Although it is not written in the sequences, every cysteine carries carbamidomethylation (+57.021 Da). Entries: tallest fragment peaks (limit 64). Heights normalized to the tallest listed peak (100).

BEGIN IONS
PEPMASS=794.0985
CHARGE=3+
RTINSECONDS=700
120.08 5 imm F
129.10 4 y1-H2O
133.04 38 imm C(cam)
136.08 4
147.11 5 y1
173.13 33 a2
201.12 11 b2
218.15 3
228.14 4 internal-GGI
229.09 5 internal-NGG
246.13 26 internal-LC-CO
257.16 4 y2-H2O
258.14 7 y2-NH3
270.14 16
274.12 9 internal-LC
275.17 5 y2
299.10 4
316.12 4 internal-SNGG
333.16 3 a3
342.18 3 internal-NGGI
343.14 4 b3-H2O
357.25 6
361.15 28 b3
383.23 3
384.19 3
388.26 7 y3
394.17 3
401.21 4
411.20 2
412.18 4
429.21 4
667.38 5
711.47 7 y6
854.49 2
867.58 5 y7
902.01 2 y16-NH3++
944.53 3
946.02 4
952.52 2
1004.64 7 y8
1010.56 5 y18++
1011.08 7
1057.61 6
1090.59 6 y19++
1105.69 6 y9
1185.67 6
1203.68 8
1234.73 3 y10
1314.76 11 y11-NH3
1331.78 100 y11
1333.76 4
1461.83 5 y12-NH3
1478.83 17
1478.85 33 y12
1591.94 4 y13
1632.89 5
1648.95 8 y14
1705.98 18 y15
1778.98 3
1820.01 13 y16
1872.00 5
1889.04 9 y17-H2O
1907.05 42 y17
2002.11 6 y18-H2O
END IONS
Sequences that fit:
#1 SLCLSNGGIFPETHRPLLLQK (99%)
Chemical formula: C106H174N30O30S
Monoisotopic mass: 2379.2733 Da
Precursor error: +0.2 ppm
Bond coverage: 17 of 20
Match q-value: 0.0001
Order not shown by the fragments: S1-L2, P16-L18

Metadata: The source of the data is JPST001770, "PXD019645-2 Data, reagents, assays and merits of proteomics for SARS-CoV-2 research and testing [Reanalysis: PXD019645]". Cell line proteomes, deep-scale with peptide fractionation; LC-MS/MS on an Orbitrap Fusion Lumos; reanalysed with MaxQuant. Proteolytic enzyme: trypsin. Mass spectrometer: Orbitrap Fusion Lumos.